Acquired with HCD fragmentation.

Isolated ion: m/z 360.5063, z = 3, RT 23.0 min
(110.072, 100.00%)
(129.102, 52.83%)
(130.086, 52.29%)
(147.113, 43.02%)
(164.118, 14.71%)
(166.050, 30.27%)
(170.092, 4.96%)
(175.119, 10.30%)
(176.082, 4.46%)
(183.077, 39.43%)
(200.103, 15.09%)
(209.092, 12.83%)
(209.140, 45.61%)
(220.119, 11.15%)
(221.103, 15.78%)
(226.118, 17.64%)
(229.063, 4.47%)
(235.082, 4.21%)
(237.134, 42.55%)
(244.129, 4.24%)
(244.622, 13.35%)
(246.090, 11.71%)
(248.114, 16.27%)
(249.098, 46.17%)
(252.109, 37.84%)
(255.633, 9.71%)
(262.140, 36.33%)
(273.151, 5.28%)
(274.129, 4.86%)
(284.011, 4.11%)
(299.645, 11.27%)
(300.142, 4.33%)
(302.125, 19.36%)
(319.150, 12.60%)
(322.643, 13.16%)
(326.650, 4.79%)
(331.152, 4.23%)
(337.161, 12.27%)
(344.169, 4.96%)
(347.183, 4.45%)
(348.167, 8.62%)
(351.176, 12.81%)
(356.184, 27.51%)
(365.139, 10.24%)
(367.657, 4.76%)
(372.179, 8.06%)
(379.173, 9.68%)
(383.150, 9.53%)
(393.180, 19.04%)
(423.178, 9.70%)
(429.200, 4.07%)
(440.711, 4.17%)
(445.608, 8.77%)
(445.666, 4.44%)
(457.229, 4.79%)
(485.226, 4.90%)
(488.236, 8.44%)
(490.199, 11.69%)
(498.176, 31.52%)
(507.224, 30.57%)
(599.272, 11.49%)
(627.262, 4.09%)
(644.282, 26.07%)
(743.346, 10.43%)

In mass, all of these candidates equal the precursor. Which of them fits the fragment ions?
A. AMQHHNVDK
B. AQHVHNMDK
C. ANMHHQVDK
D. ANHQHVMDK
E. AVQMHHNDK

B, AQHVHNMDK. Matching the b and y ions to the spectrum gives 2 for A, 12 for B, 2 for C, 4 for D and 2 for E.

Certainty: very high
Peak labels: H immonium (110.07), y1-H2O+ (129.10), y1-NH3+ (130.09), y1+ (147.11), b2-NH3+ (183.08), b2+ (200.10), int HV-CO (209.14), int HV (237.13), y2-H2O+ (244.13), int NM (246.09), int HN (252.11), y2+ (262.14), b3-H2O+ (319.15), y5++ (322.64), b3+ (337.16), b6++ (344.17), int VHN (351.18), y6++ (372.18), int HNM (383.15), y3+ (393.18), y7++ (440.71), int HVHN (488.24), y4-NH3+ (490.20), int HNMD (498.18), y4+ (507.22), y5-NH3+ (627.26), y5+ (644.28), y6+ (743.35)